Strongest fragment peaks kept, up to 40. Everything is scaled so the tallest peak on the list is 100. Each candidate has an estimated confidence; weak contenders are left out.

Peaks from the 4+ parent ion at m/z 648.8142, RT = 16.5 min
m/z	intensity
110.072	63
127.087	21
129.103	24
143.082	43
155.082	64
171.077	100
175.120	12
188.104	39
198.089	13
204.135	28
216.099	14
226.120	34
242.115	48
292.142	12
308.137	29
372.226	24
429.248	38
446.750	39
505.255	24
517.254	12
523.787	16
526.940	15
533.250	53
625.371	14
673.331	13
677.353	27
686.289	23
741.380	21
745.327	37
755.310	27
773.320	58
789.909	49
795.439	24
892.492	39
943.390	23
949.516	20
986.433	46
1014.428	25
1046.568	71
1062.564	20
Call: GDRGENGSP[+15.9949]GAPGAP[+15.9949]GHPGPP[+15.9949]GPVGPAGK
Probability correct: 0.70
Alternatives: none of these (confidence 0.30)
Labelled peaks: [(204.14, "y2"), (372.23, "y4"), (429.25, "y5"), (625.37, "y7"), (795.44, "y9"), (892.49, "y10"), (446.75, "y10 2+"), (949.52, "y11"), (1046.57, "y12"), (523.79, "y12 2+"), (677.35, "y15 2+"), (741.38, "y17 2+"), (789.91, "y18 2+"), (526.94, "y18 3+"), (686.29, "b7"), (773.32, "b8"), (943.39, "b10"), (1014.43, "b11"), (129.10, "y1-H2O"), (755.31, "b8-H2O"), (745.33, "a8"), (986.43, "a11"), (127.09, "internal-PG-CO"), (143.08, "internal-P[+15.9949]G-CO"), (155.08, "internal-PG"), (171.08, "internal-P[+15.9949]G"), (226.12, "internal-GAP"), (242.12, "internal-P[+15.9949]GA"), (292.14, "internal-GHP"), (308.14, "internal-P[+15.9949]GH"), (533.25, "internal-PGAP[+15.9949]GH"), (110.07, "Imm-H")]

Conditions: The analysed material came from Homo sapiens. Sample conditions: material: articular cartilage; extract: superficial zone. Proteins were digested with trypsin. The instrument used was Q Exactive.